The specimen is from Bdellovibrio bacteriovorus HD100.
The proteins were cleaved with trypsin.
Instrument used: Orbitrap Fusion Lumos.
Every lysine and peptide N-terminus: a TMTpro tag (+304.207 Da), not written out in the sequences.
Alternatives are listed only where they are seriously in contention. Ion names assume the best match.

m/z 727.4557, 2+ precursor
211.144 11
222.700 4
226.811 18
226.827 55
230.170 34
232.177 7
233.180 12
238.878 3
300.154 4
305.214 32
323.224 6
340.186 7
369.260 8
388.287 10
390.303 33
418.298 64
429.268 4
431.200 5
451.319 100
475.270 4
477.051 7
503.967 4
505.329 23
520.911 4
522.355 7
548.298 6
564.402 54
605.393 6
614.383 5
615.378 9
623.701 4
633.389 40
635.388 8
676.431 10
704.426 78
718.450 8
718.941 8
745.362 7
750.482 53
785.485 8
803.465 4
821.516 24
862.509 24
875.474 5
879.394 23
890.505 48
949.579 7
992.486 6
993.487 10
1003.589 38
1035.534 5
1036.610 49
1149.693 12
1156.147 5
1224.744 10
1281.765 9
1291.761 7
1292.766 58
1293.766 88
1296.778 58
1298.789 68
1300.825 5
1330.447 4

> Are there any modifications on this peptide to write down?
No modification to report.

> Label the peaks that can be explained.
451.32 -> y1, 704.43 -> b4, 418.30 -> b1, 564.40 -> y2, 750.48 -> y3, 1036.61 -> y6, 890.51 -> b5, 633.39 -> b3, 1003.59 -> b6, 390.30 -> a1, 305.21 -> whole tag, 821.52 -> y4, 862.51 -> a5, 505.33 -> b2, 676.43 -> a4, 615.38 -> b3-H2O, 718.45 -> prec-H2O^2, 718.94 -> prec-NH3^2, 949.58 -> y5, 605.39 -> a3

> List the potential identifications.
ISQAWLK
Confidence: almost certain, 99%

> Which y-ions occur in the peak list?
y1, y2, y3, y4, y5 and y6.

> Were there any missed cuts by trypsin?
Zero.

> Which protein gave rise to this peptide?
tRNA 2-selenouridine synthase (selU, Q6MK43), residues 107 to 113.